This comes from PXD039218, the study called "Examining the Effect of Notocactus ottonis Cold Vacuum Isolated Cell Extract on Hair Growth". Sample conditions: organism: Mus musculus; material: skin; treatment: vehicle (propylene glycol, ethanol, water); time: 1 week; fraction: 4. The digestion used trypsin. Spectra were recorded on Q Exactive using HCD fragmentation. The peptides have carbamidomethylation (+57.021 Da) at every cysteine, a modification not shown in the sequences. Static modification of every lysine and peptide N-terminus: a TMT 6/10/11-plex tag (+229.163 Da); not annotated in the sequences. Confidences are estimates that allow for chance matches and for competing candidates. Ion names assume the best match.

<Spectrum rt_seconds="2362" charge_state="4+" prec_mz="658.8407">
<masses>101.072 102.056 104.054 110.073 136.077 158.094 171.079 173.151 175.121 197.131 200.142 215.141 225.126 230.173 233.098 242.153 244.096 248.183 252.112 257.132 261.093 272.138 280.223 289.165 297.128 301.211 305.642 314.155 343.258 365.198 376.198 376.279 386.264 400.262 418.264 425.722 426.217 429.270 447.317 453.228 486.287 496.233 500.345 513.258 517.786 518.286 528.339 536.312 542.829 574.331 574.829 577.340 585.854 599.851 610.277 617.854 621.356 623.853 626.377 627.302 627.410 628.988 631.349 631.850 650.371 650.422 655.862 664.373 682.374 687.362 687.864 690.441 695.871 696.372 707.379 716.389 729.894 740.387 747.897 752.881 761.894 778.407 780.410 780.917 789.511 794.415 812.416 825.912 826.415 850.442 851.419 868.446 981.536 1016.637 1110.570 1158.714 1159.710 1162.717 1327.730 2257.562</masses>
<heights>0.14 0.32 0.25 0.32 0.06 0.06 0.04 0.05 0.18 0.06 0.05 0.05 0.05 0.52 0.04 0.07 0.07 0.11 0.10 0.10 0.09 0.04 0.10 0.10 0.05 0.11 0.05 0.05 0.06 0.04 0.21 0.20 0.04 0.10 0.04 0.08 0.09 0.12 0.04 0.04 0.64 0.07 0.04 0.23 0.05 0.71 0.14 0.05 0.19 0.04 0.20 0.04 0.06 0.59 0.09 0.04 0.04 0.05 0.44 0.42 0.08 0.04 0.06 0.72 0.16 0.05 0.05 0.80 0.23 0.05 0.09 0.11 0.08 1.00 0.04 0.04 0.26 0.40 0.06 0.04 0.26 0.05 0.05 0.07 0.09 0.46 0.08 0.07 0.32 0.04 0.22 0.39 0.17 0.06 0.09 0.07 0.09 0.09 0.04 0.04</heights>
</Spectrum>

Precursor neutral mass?
M = (m/z − 1.00728) × 4 = 2631.334 Da.

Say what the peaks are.
m/z 101.072: imm Q
m/z 102.056: imm E
m/z 104.054: imm M
m/z 110.073: imm H
m/z 158.094: y1-NH3
m/z 175.121: y1
m/z 230.173: intact tag
m/z 233.098: EM-CO internal
m/z 242.153: IQ internal
m/z 244.096: NE internal
m/z 252.112: NH internal
m/z 257.132: y4^2+
m/z 261.093: EM internal
m/z 272.138: y2-NH3
m/z 289.165: y2
m/z 305.642: y5-NH3^2+
m/z 314.155: y5^2+
m/z 365.198: LNH internal
m/z 376.198: y3
m/z 425.722: y7-H2O^2+
m/z 426.217: y7-NH3^2+
m/z 496.233: y4-NH3
m/z 513.258: y4
m/z 518.286: b5^2+
m/z 574.829: b6^2+
m/z 610.277: y5-NH3
m/z 627.302: y5
m/z 631.850: b7^2+
m/z 687.362: b8-H2O^2+
m/z 687.864: b8-NH3^2+
m/z 696.372: b8^2+
m/z 740.387: y6
m/z 752.881: b9-H2O^2+
m/z 761.894: b9^2+
m/z 826.415: b10^2+
m/z 850.442: y7-H2O
m/z 851.419: y7-NH3
m/z 868.446: y7
m/z 981.536: y8
m/z 1110.570: y9

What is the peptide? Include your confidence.
#1 KM(+15.99)EGDLNEMEIQLNHSNR, very high, 99%

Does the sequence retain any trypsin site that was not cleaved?
The sequence shows 1: after K1.

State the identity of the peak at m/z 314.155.
m/z 314.155 is y5^2+: the last 5 residues (NHSNR), charge 2+.

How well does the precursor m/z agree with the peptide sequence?
Referenced to the computed m/z of 658.8360, the error is +7.1 ppm.